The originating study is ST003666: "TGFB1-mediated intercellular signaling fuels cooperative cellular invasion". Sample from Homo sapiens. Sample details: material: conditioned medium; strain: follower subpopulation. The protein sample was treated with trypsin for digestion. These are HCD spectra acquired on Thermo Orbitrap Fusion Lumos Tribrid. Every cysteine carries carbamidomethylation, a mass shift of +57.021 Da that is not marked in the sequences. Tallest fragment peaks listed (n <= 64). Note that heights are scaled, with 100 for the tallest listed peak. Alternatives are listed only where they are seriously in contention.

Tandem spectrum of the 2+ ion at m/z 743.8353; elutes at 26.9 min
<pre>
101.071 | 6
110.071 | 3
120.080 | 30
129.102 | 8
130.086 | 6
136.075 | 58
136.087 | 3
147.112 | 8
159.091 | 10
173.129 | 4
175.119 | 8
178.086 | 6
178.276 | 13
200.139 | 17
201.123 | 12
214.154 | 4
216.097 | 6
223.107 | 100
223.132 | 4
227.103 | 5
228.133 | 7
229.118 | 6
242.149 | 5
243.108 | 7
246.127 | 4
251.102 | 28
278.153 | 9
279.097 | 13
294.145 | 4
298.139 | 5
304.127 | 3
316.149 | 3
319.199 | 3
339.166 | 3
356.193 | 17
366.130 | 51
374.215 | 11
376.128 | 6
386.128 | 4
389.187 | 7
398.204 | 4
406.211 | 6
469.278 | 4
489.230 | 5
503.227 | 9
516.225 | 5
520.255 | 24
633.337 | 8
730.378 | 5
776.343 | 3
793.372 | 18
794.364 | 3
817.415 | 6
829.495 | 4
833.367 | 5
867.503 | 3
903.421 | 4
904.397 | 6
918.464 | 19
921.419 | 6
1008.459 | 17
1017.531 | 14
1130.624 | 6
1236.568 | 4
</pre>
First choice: SYDLSQCINQMK
Match confidence: confident
Elemental formula: C61H99N17O22S2
Monoisotopic mass: 1485.6592 Da
Error: -2.1 ppm
Intensity explained: 70%
Bond coverage: 10 of 11
Protein match: Golgi membrane protein 1 (GOLM1, Q8NBJ4)
Residues: 153-164
Organism: Homo sapiens
Observed mass: 1485.656 Da
Peptide ends: one end was not made by the enzyme
Ions assigned:
Q immonium: 101.071
y1-H2O: 129.102
y1-NH3: 130.086
Y immonium: 136.075
y1: 147.112
LS-CO internal: 173.129
IN-CO internal: 200.139
LS internal: 201.123
SQ internal: 216.097
a2: 223.107
IN internal: 228.133
DL internal: 229.118
NQ internal: 243.108
b2: 251.102
y2: 278.153
YD internal: 279.097
DLS-H2O internal: 298.139
DLS internal: 316.149
INQ internal: 356.193
b3: 366.130
SQC internal: 376.128
y3-NH3: 389.187
y3: 406.211
y4-NH3: 503.227
QCIN internal: 516.225
y4: 520.255
y5: 633.337
y6-NH3: 776.343
y6: 793.372
y7-NH3: 904.397
y7: 921.419
y8: 1008.459
y10: 1236.568